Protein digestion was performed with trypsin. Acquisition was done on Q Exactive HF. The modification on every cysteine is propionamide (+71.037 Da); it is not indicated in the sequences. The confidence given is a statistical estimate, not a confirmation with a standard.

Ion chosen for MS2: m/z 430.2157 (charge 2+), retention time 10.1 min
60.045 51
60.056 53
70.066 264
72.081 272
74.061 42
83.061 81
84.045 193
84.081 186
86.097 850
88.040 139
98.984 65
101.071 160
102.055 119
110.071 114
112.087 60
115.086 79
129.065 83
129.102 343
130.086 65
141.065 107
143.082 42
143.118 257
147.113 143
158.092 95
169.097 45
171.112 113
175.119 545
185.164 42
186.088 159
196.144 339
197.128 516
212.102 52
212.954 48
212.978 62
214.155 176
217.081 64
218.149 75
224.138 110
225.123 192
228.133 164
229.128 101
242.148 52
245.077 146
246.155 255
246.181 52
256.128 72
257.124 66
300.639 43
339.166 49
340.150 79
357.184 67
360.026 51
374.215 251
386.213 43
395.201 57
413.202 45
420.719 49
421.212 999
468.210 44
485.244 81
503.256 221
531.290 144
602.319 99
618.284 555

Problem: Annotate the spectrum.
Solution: imm. E-H2O 84.045; imm. L/I 86.097; imm. D 88.040; a1 101.071; imm. E 102.055; imm. R-NH3 112.087; y1-NH3 158.092; y1 175.119; a2 214.155; internal DE-CO 217.081; b2-H2O 224.138; b2-NH3 225.123; y2-NH3 229.128; b2 242.148; internal DE 245.077; y2 246.155; y5-H2O^2+ 300.639; b3-H2O 339.166; b3-NH3 340.150; y3 374.215; precursor-H2O^2+ 421.212; b4-H2O 468.210; y4-H2O 485.244; y4 503.256; y5 618.284

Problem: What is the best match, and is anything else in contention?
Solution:
- QLDEQAR (0.99)

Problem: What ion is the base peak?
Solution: The ion at m/z 421.212 is precursor-H2O^2+, corresponding to the whole peptide after loss of water.

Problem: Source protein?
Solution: Src substrate cortactin (CTTN, Q1RMR3), residues 390 to 396.

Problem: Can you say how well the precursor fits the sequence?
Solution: From the calculated m/z, 430.2170, an error of -3.1 ppm follows.

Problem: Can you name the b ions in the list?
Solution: b2.